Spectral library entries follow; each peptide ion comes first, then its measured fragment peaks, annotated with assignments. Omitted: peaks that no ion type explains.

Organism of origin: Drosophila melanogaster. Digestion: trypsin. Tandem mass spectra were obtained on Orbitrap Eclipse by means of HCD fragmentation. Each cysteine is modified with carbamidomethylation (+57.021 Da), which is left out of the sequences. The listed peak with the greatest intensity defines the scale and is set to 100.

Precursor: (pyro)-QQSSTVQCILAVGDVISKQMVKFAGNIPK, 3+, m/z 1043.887
228.134 8 VQ internal
240.097 37 b2+
244.165 60 y2+
274.122 10 CI internal
289.097 9 QC internal
327.130 100 b3+
387.205 9 CIL internal
396.151 18 b4-H2O+
402.180 11 QCI internal
414.162 9 b4+
458.242 12 CILA internal
497.199 77 b5-H2O+
515.209 13 b5+
515.264 12 QCIL internal
528.314 13 y5+
596.267 91 b6-H2O+
599.351 14 y6+
614.278 20 b6+
742.339 9 b7+
746.419 24 y7+
874.512 25 y8+
902.365 21 b8+
916.507 43 y17++
966.040 26 y18++
973.581 10 y9+
1001.558 47 y19++
1058.101 47 y20++
1104.620 13 y10+
1114.640 18 y21++
1115.142 27 y21++ M+1
1194.658 37 y22++
1195.160 63 y22++ M+1
1232.680 17 y11+
1249.681 10 y23-H2O++
1250.176 37 y23-NH3++
1258.688 41 y23++
1308.221 17 y24++
1360.776 11 y12+
1447.806 24 y13+
1560.882 14 y14+
1832.009 19 y17+
1833.007 25 y17+ M+1
1931.075 11 y18+
Confidence in the match: confident

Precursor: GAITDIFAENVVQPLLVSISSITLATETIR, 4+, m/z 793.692
173.128 20 SI-CO internal
175.119 13 y1+
183.113 16 SI-H2O internal
183.149 17 PL-CO internal
185.164 9 LV-CO internal
187.144 10 IT-CO internal
197.128 12 IT-H2O internal
200.139 14 VQ-CO internal
201.123 13 SI internal
211.144 20 PL internal
213.159 12 LV internal
215.139 9 IT internal
228.134 20 VQ internal
242.149 20 b3+
286.178 10 AIT internal
324.228 38 PLL internal
325.187 10 b4-H2O+
389.250 15 y3+
423.295 15 PLLV internal
440.213 15 b5-H2O+
458.224 12 b5+
510.329 10 PLLVS internal
518.293 23 y4+
553.299 12 b6-H2O+
571.307 27 b6+
619.340 54 y5+
690.376 93 y6+
718.376 11 b7+
803.459 49 y7+
904.507 100 y8+
918.458 16 b9+
962.560 11 y18-H2O++
1017.591 18 y9+
1104.621 28 y10+
1131.564 22 b11+
1132.566 26 b11+ M+1
1191.652 52 y11+
1230.638 11 b12+
1373.768 15 y13-H2O+
1391.769 38 y13+
1490.839 16 y14+
Confidence in the match: confident